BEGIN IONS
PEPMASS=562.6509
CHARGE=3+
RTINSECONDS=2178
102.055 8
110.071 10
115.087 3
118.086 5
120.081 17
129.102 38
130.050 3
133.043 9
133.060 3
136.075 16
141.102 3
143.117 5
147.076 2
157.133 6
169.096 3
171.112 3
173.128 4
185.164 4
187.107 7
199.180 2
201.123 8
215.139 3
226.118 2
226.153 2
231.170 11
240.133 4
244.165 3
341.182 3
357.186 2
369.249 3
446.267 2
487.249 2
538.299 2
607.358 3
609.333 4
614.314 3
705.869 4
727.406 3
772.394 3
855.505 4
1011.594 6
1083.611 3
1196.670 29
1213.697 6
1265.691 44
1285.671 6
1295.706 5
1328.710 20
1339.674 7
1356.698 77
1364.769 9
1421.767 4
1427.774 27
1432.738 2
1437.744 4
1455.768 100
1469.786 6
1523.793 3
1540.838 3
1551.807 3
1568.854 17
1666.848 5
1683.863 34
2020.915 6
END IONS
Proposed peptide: RAEEKIKGVGGAC[Carbamidomethyl]VLV, probability 0.99
Modified residues: carbamidomethylation on C13 | Chemical formula: C72H128N22O22S | Theoretical neutral mass: 1684.9294 Da | Mass error: +0.9 ppm | Share of listed intensity explained: 51% | From protein: Large ribosomal subunit protein uL15 (Rpl27a, P14115) | Taxon: Mus musculus | Precursor neutral mass: 1684.931 Da | Order not fixed by the main ion series: R1-E3, E4-I6, G8-V9, G10-A12
Ions assigned: 102.06 (immonium E), 118.09 (y1), 133.04 (immonium C(cam)), 231.17 (y2), 357.19 (b3), 727.41 (b6), 855.51 (b7), 1011.59 (b9), 1196.67 (b12), 1328.71 (a13), 1339.67 (b13-NH3), 1356.70 (b13), 1427.77 (a14), 1437.74 (b14-H2O), 1455.77 (b14), 1568.85 (b15)

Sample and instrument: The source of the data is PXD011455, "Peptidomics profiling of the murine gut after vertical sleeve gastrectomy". The sample was sourced from Mus musculus. Sample details: extract: 80% acetonitrile supernatant, HLB solid phase extraction, reduced and alkylated peptides. No protease digestion was performed before the peptides were measured. These spectra were measured on Q Exactive.